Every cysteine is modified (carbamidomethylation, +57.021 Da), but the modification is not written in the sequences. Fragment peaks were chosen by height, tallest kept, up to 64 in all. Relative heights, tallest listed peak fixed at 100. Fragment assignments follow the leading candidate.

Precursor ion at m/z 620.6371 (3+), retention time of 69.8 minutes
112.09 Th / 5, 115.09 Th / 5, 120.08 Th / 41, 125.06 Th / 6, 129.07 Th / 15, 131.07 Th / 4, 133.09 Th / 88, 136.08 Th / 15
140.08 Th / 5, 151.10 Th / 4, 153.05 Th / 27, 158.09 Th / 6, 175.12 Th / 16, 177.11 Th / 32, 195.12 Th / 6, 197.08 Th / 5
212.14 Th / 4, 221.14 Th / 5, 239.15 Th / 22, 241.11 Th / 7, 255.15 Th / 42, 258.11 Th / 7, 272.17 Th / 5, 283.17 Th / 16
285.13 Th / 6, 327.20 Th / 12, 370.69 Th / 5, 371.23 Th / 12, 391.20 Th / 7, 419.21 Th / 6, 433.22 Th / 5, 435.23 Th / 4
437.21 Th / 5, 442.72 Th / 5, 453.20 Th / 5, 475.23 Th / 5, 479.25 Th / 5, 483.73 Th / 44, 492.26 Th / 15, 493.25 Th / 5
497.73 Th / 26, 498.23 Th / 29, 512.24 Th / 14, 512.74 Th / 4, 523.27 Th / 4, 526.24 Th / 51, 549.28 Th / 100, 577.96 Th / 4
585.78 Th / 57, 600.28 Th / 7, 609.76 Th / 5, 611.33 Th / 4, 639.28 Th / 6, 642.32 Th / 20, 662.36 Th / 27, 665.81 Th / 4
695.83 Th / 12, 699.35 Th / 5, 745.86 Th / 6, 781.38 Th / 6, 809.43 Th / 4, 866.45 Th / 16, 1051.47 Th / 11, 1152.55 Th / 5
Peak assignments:
112.09	Imm-R-NH3
120.08	Imm-F
129.07	b2
136.08	Imm-Y
158.09	y1-NH3
175.12	y1
255.15	y2-NH3
258.11	b3
272.17	y2
391.20	IGGY internal
475.23	y4-NH3
492.26	y4
549.28	y5
639.28	y11++
662.36	y6
695.83	y12++
809.43	y7
866.45	y8
1051.47	b10
Possible peptides:
1. GAELVLFPEGFIGGYPR plus a calcium ion in place of two protons (+37.947 Da), site not determined, 0.90

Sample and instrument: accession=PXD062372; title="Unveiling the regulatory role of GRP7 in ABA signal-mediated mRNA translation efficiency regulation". Taxonomy: Arabidopsis thaliana. Sample conditions: material: seedlings, 3 days old; strain: Col-0; genotype: pACTIN2::FLAG-eL18y transgenic; extract: anti-FLAG immunoprecipitate; method: in-gel digest, nanoLC-MS/MS Q Exactive. The sample was digested using trypsin. The fragmentation method was HCD.